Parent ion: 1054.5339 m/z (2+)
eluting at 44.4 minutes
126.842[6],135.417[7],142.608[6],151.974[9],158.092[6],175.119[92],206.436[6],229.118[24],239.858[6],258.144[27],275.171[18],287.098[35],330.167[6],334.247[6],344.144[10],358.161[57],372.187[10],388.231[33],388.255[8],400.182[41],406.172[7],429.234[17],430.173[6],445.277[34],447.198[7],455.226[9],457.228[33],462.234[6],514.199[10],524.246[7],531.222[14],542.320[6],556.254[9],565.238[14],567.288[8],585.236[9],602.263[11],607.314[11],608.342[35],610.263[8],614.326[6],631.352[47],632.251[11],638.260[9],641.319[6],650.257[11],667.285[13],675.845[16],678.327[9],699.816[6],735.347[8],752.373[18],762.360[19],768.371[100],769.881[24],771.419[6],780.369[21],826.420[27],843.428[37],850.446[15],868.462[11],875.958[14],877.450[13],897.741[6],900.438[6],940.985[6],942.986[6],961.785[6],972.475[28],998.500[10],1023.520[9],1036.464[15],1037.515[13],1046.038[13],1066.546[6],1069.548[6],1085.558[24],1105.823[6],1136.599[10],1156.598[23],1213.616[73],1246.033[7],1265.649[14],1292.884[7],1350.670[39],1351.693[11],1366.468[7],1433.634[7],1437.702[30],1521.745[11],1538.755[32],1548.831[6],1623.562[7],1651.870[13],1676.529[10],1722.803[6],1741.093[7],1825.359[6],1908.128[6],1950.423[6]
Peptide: LDEVITSHGAIEPDKDNVR (0.99)
Molecular formula: C89H146N26O33; Error: -0.6 ppm; Matched intensity: 47%; Backbone bonds with an ion: 14 of 18; Source protein: Glycylpeptide N-tetradecanoyltransferase 2 (NMT2, O60551); Protein positions: 130-148
Labelled peaks: 158.092 y1-NH3, 175.119 y1, 229.118 b2, 330.167 a3, 344.144 int(DEV), 358.161 b3, 388.231 y3, 429.234 a4, 457.228 b4, 607.314 y11^2+, 614.326 y5-NH3, 631.352 y5, 675.845 y12^2+, 769.881 y14^2+, 826.420 y15^2+, 843.428 y7, 875.958 y16^2+, 877.450 b8-H2O, 972.475 y8, 1023.520 b10, 1085.558 y9, 1136.599 b11, 1156.598 y10, 1213.616 y11, 1265.649 b12, 1350.670 y12, 1437.702 y13, 1521.745 y14-NH3, 1538.755 y14

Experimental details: The analysed material came from Homo sapiens. Sample conditions: clinical group: histologically normal; time: adult; material: CD8+ T cells; extract: SDS-PAGE gel protein fractionation; method: gel fractionation, LTQ Orbitrap Elite; fraction: 13. The proteins were cleaved with trypsin. Tandem mass spectra were obtained by HCD.